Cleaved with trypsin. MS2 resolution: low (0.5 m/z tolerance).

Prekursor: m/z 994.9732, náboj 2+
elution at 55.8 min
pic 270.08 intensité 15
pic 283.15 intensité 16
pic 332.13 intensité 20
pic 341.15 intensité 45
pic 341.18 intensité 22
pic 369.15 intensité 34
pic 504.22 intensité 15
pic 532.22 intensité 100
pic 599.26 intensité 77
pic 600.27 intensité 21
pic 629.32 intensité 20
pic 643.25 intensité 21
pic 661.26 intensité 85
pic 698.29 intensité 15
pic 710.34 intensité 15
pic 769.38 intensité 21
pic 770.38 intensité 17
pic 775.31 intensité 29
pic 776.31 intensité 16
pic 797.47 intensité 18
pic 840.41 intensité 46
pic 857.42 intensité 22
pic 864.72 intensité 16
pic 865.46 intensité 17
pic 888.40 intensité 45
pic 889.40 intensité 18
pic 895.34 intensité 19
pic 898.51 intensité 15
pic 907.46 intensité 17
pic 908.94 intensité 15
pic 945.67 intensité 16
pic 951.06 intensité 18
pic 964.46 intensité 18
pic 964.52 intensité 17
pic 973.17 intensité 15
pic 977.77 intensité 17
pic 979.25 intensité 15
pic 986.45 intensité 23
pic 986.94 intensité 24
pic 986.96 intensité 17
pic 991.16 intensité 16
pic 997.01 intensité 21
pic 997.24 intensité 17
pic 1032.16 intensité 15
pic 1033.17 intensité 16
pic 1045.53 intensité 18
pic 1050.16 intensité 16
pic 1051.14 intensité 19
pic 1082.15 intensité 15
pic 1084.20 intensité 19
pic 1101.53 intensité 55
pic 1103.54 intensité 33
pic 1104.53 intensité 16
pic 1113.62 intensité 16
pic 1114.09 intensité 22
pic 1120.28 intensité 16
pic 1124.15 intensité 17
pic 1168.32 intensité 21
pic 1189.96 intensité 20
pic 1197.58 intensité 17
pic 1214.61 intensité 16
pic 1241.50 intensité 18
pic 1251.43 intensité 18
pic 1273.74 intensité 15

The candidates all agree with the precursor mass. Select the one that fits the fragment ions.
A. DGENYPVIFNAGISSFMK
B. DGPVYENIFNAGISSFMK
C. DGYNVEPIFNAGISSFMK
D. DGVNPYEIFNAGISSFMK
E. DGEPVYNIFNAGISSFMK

B fits best. Looking at matched b and y ions, we get 8 for A, 12 for B, 9 for C, 8 for D and 9 for E.

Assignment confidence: 99%
Peak assignments:
270.08 b3
341.15 a4
369.15 b4
504.22 a5
532.22 b5
599.26 y5
600.27 y5 iso1
643.25 b6-H2O
661.26 b6
769.38 y7
775.31 b7
776.31 b7 iso1
840.41 y8
888.40 b8
889.40 b8 iso1
908.94 y16++
1101.53 y10
1197.58 y11-NH3
1214.61 y11